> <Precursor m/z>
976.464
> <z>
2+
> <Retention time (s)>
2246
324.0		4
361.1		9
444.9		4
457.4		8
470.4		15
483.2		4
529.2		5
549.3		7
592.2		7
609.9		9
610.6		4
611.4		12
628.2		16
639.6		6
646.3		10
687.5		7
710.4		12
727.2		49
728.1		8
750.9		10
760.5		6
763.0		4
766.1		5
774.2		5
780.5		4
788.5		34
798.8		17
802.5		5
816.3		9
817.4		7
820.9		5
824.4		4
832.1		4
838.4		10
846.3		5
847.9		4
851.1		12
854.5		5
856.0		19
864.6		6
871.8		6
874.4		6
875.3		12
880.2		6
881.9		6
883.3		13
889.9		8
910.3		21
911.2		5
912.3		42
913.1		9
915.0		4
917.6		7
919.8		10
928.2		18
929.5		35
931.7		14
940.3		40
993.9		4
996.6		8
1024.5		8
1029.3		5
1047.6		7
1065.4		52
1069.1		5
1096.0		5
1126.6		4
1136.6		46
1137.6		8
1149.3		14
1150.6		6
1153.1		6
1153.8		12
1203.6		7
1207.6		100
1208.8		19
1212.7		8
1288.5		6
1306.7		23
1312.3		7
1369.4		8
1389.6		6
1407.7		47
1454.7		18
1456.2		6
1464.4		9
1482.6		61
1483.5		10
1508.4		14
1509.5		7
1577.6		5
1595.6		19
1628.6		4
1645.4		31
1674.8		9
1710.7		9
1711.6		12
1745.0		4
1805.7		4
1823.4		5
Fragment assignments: 470.4 (y3 +YC[Carbamidomethyl]K), 928.2 (y7), 1065.4 (y8 +H), 1136.6 (y9 +A), 1207.6 (y10 +A), 1306.7 (y11 +V), 1407.7 (y12 +T), 1508.4 (y13 +T), 1595.6 (y14 +S), 798.8 (y14^2), 1710.7 (y15 +D), 856.0 (y15^2), 912.3 (y16^2 +L), 646.3 (b6), 816.3 (b8 +VA), 1024.5 (b10 +AH), 1482.6 (b14), 1645.4 (b15 +Y), 910.3 (y7-H2O), 1288.5 (y11-H2O), 1389.6 (y12-H2O), 1577.6 (y14-H2O), 628.2 (b6-H2O), 727.2 (b7-H2O), 1454.7 (a14), 728.1 (b7-H2O+i), 911.2 (y7-H2O+i), 1137.6 (y9+i), 1208.8 (y10+i), 1483.5 (b14+i), 1509.5 (y13+i), 1711.6 (y15+i)
Call: [Carbamidomethyl]-ALDSTTVAAHESEIYC[Carbamidomethyl]K [85%]
Elemental formula: C82H130N22O31S
Calculated mass: 1950.8993 Da
Share of listed intensity explained: 57%
Cleavages seen: 12 of 16
Protein: Cysteine and glycine-rich protein 3 (Csrp3, P50462)
Location: 43-59
Precursor neutral mass: 1950.913 Da

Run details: Organism: Mus musculus. The study maps proteins that bind the cardiac ryanodine receptor RyR2 in mouse ventricles and asks how phosphorylation at serine 2814 changes these interactions. Wild-type ventricular lysates were pulled down with anti-RyR2 antibody, IgG isotype control or beads only. Parallel anti-RyR2 pull-downs were done from wild-type, S2814A (non-phosphorylatable) and S2814D (phosphomimetic) knock-in mice. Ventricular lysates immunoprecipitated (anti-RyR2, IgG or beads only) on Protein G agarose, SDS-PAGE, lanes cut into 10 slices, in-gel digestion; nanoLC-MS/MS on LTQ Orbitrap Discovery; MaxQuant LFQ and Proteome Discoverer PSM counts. The sample: material: heart ventricle lysate. The digest was prepared with trypsin. Spectra were recorded on LTQ Orbitrap Discovery using CID fragmentation. The fragment scans are low resolution (about ±0.5 m/z).